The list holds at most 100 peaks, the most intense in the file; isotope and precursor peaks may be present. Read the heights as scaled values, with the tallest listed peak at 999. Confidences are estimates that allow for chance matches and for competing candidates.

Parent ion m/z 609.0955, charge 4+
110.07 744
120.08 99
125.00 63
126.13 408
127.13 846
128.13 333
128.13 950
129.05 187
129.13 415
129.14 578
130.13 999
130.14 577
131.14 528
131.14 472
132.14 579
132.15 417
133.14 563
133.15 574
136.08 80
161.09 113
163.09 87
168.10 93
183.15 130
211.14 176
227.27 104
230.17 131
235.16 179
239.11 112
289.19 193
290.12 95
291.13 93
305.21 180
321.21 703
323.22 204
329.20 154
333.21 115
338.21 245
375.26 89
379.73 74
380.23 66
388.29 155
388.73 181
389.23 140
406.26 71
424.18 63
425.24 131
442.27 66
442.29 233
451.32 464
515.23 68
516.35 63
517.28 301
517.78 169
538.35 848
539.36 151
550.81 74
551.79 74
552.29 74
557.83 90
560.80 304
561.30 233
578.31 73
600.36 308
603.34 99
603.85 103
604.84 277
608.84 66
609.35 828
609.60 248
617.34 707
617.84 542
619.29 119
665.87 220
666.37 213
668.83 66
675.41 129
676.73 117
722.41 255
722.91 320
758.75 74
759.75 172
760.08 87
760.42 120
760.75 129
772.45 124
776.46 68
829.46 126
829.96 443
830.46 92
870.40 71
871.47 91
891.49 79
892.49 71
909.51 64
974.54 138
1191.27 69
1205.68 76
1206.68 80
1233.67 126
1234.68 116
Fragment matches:
y1 451.32
y2 538.35
y3 675.41
y3++ 338.21
y4 776.46
y4++ 388.73
y5 891.49
b6++ 517.28
b7++ 560.80
b8 1233.67
b8++ 617.34
b9++ 665.87
b10++ 722.41
b12++ 829.46
y3-H2O++ 329.20
y4-H2O++ 379.73
b7-H2O++ 551.79
b13-NH3++ 871.47
a8 1205.68
prec-NH3++++ 604.84
int(LP-CO) 183.15
int(LP) 211.14
int(TH) 239.11
int(PLVD) 425.24
imm H 110.07
tag ion 305.21
reporter 126.13
reporter 127.13
reporter 128.13
reporter 128.13
reporter 129.13
reporter 129.14
reporter 130.13
reporter 130.14
reporter 131.14
reporter 131.14
reporter 132.14
reporter 132.15
reporter 133.14
reporter 133.15
y4-H2O++ M+1 380.23
y4++ M+1 389.23
b6++ M+1 517.78
y2 M+1 539.36
b7-H2O++ M+1 552.29
b7++ M+1 561.30
b8++ M+1 617.84
b9++ M+1 666.37
b10++ M+1 722.91
y5 M+1 892.49
a8 M+1 1206.68
b8 M+1 1234.68
Shortlist:
1. [TMTpro]-RETNLDSLPLVDTHSK[TMTpro]: 99%
Modified residues: a TMTpro tag on the N-terminus and a TMTpro tag on K16 | Matched intensity: 70% | Protein match: Vimentin (VIM, P08670) | Protein positions: 424-439

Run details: The specimen is from Homo sapiens. Sample details: strain: SK-MEL-5; material: melanoma cells. Proteolytic enzyme: trypsin. Tandem mass spectra were obtained on Orbitrap Exploris 480 by means of HCD fragmentation.